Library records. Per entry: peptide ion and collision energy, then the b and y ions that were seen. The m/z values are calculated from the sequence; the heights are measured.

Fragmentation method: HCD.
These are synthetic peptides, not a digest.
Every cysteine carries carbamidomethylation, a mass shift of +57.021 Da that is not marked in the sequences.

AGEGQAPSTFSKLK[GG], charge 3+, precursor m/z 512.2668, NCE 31
1. [129.066,43] b2
2. [258.108,19] b3
3. [261.156,23] y1
4. [295.187,2] y4^2+
5. [315.130,20] b4
6. [368.721,13] y5^2+
7. [374.240,28] y2
8. [419.245,3] y6^2+
9. [443.188,26] b5
10. [502.335,22] y3
11. [511.287,67] y8^2+
12. [514.226,38] b6
13. [546.806,23] y9^2+
14. [589.367,100] y4
15. [611.278,4] b7
16. [698.310,6] b8
17. [703.867,3] y12^2+
18. [732.378,3] y13^2+
19. [736.435,68] y5
20. [799.358,10] b9
21. [837.483,32] y6
22. [924.515,32] y7
23. [1021.568,43] y8
24. [1092.605,9] y9

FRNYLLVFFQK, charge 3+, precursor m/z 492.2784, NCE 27
1. [147.113,4] y1
2. [275.171,13] y2
3. [285.158,9] y4^2+
4. [291.145,7] b4^2+
5. [334.692,13] y5^2+
6. [347.687,13] b5^2+
7. [391.234,3] y6^2+
8. [404.229,8] b6^2+
9. [418.220,9] b3
10. [422.240,35] y3
11. [453.763,2] b7^2+
12. [569.308,100] y4
13. [581.283,67] b4
14. [668.377,87] y5
15. [694.367,91] b5
16. [781.461,60] y6
17. [807.451,74] b6
18. [894.545,2] y7
19. [906.520,12] b7
20. [1053.588,1] b8

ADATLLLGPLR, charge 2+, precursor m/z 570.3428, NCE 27
1. [175.119,3] y1
2. [187.071,8] b2
3. [258.108,8] b3
4. [359.156,11] b4
5. [385.256,16] y3
6. [442.277,100] y4
7. [472.240,13] b5
8. [555.361,71] y5
9. [585.324,15] b6
10. [668.445,65] y6
11. [698.408,5] b7
12. [755.430,2] b8
13. [781.529,31] y7
14. [882.577,15] y8
15. [953.614,6] y9

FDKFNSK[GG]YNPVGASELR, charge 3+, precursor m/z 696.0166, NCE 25
1. [175.119,2] y1
2. [263.103,4] b2
3. [288.203,6] y2
4. [391.198,2] b3
5. [414.732,45] y8^2+
6. [417.246,1] y3
7. [471.754,7] y9^2+
8. [491.243,2] b7^2+
9. [504.278,7] y4
10. [538.266,5] b4
11. [553.285,1] y10^2+
12. [572.775,6] b8^2+
13. [575.315,9] y5
14. [629.796,24] b9^2+
15. [632.336,100] y6
16. [652.309,8] b5
17. [674.354,1] y11^2+
18. [678.323,14] b10^2+
19. [717.870,2] y12^2+
20. [727.857,16] b11^2+
21. [731.405,17] y7
22. [739.341,5] b6
23. [756.367,6] b12^2+
24. [774.892,2] y13^2+
25. [791.886,1] b13^2+
26. [828.457,81] y8
27. [848.426,4] y14^2+
28. [912.474,3] y15^2+
29. [942.500,14] y9
30. [969.987,3] y16^2+
31. [981.479,5] b7
32. [1105.564,5] y10
33. [1144.542,10] b8
34. [1258.585,16] b9

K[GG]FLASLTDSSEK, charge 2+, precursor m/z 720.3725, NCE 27
1. [147.113,7] y1
2. [276.155,2] y2
3. [363.187,3] y3
4. [390.214,31] b2
5. [450.219,16] y4
6. [503.298,42] b3
7. [565.246,7] y5
8. [574.335,21] b4
9. [661.367,5] b5
10. [666.294,18] y6
11. [774.451,6] b6
12. [779.378,14] y7
13. [866.410,55] y8
14. [875.499,3] b7
15. [937.447,80] y9
16. [990.525,5] b8
17. [1050.531,100] y10
18. [1197.600,20] y11
19. [1293.632,4] b11

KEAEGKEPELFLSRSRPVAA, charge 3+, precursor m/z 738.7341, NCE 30
1. [161.092,2] y2
2. [258.145,10] b2
3. [329.182,9] b3
4. [357.213,4] y4
5. [458.225,10] b4
6. [515.246,8] b5
7. [552.320,4] y10^2+
8. [556.285,3] b10^2+
9. [600.346,5] y6
10. [608.862,20] y11^2+
11. [629.819,2] b11^2+
12. [643.341,9] b6
13. [721.909,90] y13^2+
14. [729.877,10] b13^2+
15. [772.384,4] b7
16. [786.431,45] y14^2+
17. [843.480,4] y8
18. [850.478,22] y15^2+
19. [878.989,92] y16^2+
20. [943.510,47] y17^2+
21. [979.029,100] y18^2+
22. [998.479,3] b9
23. [1043.550,59] y19^2+

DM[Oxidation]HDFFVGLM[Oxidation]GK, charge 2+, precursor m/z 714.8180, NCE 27
1. [147.113,5] y1
2. [204.134,23] y2
3. [263.070,9] b2
4. [351.170,21] y3
5. [400.129,18] b3
6. [464.254,5] y4
7. [515.155,25] b4
8. [521.275,42] y5
9. [583.787,100] y10^2+
10. [620.344,19] y6
11. [657.305,42] y11^2+
12. [767.412,23] y7
13. [809.292,16] b6
14. [908.361,16] b7
15. [914.480,25] y8
16. [1029.507,26] y9
17. [1078.466,7] b9
18. [1166.566,12] y10
19. [1225.502,5] b10

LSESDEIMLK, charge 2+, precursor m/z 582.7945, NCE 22
1. [147.113,13] y1
2. [201.123,67] b2
3. [260.197,11] y2
4. [330.166,8] b3
5. [391.237,18] y3
6. [417.198,7] b4
7. [482.736,12] y8^2+
8. [504.321,8] y4
9. [526.252,15] y9^2+
10. [532.225,3] b5
11. [633.364,8] y5
12. [661.268,3] b6
13. [748.391,16] y6
14. [774.352,4] b7
15. [835.423,56] y7
16. [905.392,6] b8
17. [964.466,100] y8
18. [1018.476,5] b9
19. [1051.498,69] y9

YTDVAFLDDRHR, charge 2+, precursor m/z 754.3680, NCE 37
1. [175.119,100] y1
2. [265.118,26] b2
3. [312.178,46] y2
4. [380.145,67] b3
5. [468.279,43] y3
6. [479.214,13] b4
7. [479.746,8] y7^2+
8. [515.265,11] y8^2+
9. [550.251,10] b5
10. [564.799,67] y9^2+
11. [583.306,26] y4
12. [622.313,8] y10^2+
13. [672.836,6] y11^2+
14. [698.333,9] y5
15. [811.417,7] y6
16. [1029.522,7] y8
17. [1196.558,11] b10
18. [1333.617,7] b11